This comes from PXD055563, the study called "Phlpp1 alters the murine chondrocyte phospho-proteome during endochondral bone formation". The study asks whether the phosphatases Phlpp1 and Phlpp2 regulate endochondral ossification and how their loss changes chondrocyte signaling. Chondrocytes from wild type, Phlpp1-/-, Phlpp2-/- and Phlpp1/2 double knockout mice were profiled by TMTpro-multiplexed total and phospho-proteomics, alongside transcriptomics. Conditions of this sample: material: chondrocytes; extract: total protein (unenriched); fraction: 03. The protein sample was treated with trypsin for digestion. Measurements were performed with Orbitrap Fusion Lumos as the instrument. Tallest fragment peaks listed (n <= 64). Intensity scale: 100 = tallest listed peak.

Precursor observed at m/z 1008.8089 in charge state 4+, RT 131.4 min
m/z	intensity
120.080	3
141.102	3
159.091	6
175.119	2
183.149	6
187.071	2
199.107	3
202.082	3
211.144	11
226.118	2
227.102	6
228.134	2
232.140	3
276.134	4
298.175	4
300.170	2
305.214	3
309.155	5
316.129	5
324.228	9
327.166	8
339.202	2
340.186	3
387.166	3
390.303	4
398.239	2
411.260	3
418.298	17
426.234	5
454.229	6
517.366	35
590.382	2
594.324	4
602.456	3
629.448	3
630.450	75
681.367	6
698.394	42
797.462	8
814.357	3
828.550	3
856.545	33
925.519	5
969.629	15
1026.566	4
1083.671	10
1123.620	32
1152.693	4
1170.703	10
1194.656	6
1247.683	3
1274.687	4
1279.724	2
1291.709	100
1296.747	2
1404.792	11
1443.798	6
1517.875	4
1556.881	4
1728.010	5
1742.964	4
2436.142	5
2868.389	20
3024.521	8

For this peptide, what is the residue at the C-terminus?
Arginine (R)

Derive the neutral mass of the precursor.
The m/z less the proton mass (1.00728), all multiplied by 4, is 4031.206 Da.

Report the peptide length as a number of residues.
34 amino acid residues.

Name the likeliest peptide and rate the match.
* [TMTpro]-LVLPELNSSGELWEFQASPLLLPAPTQVPQLQGR | 0.99

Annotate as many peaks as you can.
120.080 → immonium F
159.091 → immonium W
175.119 → y1
183.149 → int(LP-CO)
187.071 → int(GE)
199.107 → int(PT)
202.082 → int(NS)
211.144 → int(LP)
226.118 → int(PQ)
227.102 → int(PE)
228.134 → int(LN)
232.140 → y2
276.134 → int(FQ)
298.175 → int(SPL)
300.170 → int(LW)
305.214 → intact tag
309.155 → int(PTQ-H2O)
316.129 → int(WE)
324.228 → int(PLL)
327.166 → int(PTQ)
339.202 → int(PQL)
340.186 → int(LPE)
390.303 → a1
411.260 → int(SPLL)
418.298 → b1
426.234 → int(PTQV)
454.229 → int(PELN)
517.366 → b2
594.324 → int(PAPTQV)
602.456 → a3
630.450 → b3
681.367 → y6-NH3
698.394 → y6
797.462 → y7
828.550 → a5
856.545 → b5
925.519 → y8
969.629 → b6
1026.566 → y9
1083.671 → b7
1123.620 → y10
1152.693 → b8-H2O
1170.703 → b8
1194.656 → y11
1274.687 → y12-NH3
1291.709 → y12
1296.747 → b10-H2O
1404.792 → y13
1443.798 → b11
1517.875 → y14
1556.881 → b12
1728.010 → y16
1742.964 → b13

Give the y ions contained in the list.
y1, y2, y6, y7, y8, y9, y10, y11, y12, y13, y14 and y16.

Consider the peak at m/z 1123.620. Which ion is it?
m/z 1123.620: y10, the last 10 residues (PTQVPQLQGR), charge 1+.

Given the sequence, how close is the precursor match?
The theoretical value, m/z 1008.8087, yields a relative error of +0.2 ppm.